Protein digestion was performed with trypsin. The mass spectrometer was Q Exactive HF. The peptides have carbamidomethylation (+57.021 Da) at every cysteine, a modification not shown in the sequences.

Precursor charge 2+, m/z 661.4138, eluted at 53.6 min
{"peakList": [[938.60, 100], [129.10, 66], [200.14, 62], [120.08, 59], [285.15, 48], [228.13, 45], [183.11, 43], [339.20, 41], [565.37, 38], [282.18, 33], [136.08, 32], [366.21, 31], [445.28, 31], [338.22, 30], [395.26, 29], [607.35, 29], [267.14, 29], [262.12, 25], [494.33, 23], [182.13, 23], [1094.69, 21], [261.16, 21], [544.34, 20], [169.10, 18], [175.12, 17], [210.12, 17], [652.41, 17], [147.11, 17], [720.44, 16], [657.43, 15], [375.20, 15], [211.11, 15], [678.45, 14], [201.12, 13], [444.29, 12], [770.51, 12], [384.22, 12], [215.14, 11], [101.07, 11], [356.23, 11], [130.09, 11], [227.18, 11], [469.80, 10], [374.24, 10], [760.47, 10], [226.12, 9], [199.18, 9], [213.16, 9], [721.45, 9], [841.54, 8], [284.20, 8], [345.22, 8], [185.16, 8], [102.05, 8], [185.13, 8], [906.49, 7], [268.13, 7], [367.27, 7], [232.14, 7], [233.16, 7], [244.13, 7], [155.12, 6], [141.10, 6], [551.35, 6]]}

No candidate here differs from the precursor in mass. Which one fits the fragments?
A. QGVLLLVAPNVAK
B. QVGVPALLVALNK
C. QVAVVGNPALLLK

B - QVGVPALLVALNK. Tally of matched b and y ions: 2 for A, 14 for B and 3 for C.

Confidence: 99%
Annotated peaks: 938.60 is y9, 129.10 is y1-H2O, 200.14 is a2, 285.15 is b3, 228.13 is b2, 565.37 is internal PALLVA, 282.18 is internal PAL, 366.21 is b4-H2O, 445.28 is y4, 395.26 is internal PALL, 267.14 is b3-H2O, 494.33 is internal PALLV, 1094.69 is y11, 261.16 is y2, 544.34 is y5, 169.10 is internal PA, 210.12 is b2-H2O, 652.41 is precursor-H2O++, 147.11 is y1, 657.43 is y6, 211.11 is b2-NH3, 770.51 is y7, 384.22 is b4, 101.07 is a1, 356.23 is y3-H2O, 130.09 is y1-NH3, 227.18 is internal LL, 469.80 is y9++, 374.24 is y3, 760.47 is b8-H2O, 199.18 is internal LL-CO, 213.16 is internal LV, 841.54 is y8, 284.20 is internal LVA, 185.16 is internal LV-CO, 185.13 is internal AL, 268.13 is b3-NH3, 244.13 is y2-NH3, 141.10 is internal PA-CO